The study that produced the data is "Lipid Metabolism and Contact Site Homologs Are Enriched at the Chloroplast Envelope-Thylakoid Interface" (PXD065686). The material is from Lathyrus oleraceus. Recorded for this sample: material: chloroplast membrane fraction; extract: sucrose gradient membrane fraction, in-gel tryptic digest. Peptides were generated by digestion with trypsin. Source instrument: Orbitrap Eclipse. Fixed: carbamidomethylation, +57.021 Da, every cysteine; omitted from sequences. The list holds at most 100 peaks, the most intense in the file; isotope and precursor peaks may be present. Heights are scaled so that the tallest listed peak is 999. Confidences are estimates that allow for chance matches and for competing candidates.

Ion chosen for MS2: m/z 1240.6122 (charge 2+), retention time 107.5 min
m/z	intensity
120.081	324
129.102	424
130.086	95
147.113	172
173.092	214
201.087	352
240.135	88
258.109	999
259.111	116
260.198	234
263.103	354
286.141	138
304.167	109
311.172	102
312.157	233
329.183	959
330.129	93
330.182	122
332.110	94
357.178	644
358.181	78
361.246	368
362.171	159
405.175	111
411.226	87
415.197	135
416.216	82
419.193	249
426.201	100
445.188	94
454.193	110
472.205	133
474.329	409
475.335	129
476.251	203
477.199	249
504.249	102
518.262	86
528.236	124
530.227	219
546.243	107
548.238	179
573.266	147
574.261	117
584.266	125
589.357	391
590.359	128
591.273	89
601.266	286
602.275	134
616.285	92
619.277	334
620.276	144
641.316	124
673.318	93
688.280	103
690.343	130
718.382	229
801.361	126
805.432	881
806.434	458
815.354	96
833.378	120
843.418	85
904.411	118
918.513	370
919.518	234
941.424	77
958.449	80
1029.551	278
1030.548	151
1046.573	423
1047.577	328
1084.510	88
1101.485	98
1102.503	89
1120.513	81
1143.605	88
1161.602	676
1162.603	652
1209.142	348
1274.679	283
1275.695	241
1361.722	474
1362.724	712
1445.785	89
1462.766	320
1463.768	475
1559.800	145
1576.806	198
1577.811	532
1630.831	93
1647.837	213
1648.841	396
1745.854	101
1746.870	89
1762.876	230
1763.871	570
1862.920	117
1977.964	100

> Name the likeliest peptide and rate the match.
AEGVFDVDANTSIDQLSEDLTIK
Certainty: 99%

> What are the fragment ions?
ion	m/z
y1 +K	147.113
y2 +I	260.198
y3 +T	361.246
y4 +L	474.329
y5 +D	589.357
y7 +SE	805.432
y8 +L	918.513
y9 +Q	1046.573
y10 +D	1161.602
y11 +I	1274.679
y12 +S	1361.722
y13 +T	1462.766
y14 +N	1576.806
y15 +A	1647.837
y16 +D	1762.876
b2 +AE	201.087
b3 +G	258.109
b4 +V	357.178
b5 +F	504.249
b6 +D	619.277
b8 +VD	833.378
b9 +A	904.411
y1-H2O	129.102
y1-NH3	130.086
y9-NH3	1029.551
y15-NH3	1630.831
y16-NH3	1745.854
b6-H2O	601.266
b8-H2O	815.354
b11-H2O	1101.485
a2	173.092
a4	329.183
a5	476.251
internal-FD	263.103
internal-EGV	286.141
internal-GVF	304.167
internal-DVD	330.129
internal-SED	332.110
internal-VFD	362.171
internal-NTSI	416.216
internal-GVFD	419.193
internal-FDVD	477.199
immonium F	120.081
b3 isotope	259.111
a4 isotope	330.182
b4 isotope	358.181
y4 isotope	475.335
y5 isotope	590.359
b6-H2O isotope	602.275
b6 isotope	620.276
y7 isotope	806.434
y8 isotope	919.518
y9-NH3 isotope	1030.548
y9 isotope	1047.577
y10 isotope	1162.603
y12 isotope	1362.724
y13 isotope	1463.768
y15 isotope	1648.841
y16-NH3 isotope	1746.870

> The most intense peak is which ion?
It is b3 at m/z 258.109: the first 3 residues (AEG), charge 1+.